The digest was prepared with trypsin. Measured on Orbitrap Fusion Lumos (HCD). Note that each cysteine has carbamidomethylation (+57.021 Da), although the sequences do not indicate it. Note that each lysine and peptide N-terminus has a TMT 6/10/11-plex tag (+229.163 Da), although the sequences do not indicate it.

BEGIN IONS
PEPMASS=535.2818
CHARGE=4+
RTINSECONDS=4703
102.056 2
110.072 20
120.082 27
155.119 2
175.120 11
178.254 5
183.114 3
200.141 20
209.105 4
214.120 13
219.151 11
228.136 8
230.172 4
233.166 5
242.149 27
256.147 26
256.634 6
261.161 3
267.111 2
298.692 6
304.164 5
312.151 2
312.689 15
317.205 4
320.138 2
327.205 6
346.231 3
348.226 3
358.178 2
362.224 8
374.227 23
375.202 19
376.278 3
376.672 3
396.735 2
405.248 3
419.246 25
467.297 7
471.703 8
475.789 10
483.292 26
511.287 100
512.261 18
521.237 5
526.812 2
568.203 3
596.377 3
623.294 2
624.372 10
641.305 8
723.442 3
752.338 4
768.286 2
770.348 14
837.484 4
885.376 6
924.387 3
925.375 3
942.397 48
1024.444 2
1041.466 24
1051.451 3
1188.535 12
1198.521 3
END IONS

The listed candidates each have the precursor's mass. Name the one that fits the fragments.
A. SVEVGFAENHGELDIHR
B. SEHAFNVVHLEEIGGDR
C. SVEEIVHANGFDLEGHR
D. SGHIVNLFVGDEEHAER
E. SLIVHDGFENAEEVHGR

Answer: D
Ion types: b and y; matched: 2 for A, 2 for B, 2 for C, 24 for D and 2 for E.

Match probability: 0.99
Matched peaks:
- imm. E, 102.056
- imm. H, 110.072
- imm. F, 120.082
- y(1)+, 175.120
- int. NL-CO, 200.141
- int. HA, 209.105
- int. VN, 214.120
- int. NL, 228.136
- intact tag, 230.172
- int. LF-CO, 233.166
- b(3)++, 256.147
- y(4)++, 256.634
- int. LF, 261.161
- int. EH, 267.111
- y(2)+, 304.164
- y(5)-H2O++, 312.151
- b(4)++, 312.689
- b(1)+, 317.205
- int. IVN, 327.205
- a(2)+, 346.231
- y(3)-NH3+, 358.178
- b(5)++, 362.224
- b(2)+, 374.227
- y(3)+, 375.202
- y(6)-H2O++, 376.672
- b(6)++, 419.246
- y(8)++, 471.703
- b(7)++, 475.789
- a(3)+, 483.292
- b(3)+, 511.287
- y(4)+, 512.261
- y(9)++, 521.237
- a(4)+, 596.377
- y(5)-H2O+, 623.294
- b(4)+, 624.372
- y(5)+, 641.305
- b(5)+, 723.442
- y(6)-H2O+, 752.338
- y(6)+, 770.348
- b(6)+, 837.484
- y(7)+, 885.376
- y(8)-H2O+, 924.387
- y(8)-NH3+, 925.375
- y(8)+, 942.397
- y(9)-NH3+, 1024.444
- y(9)+, 1041.466
- y(10)+, 1188.535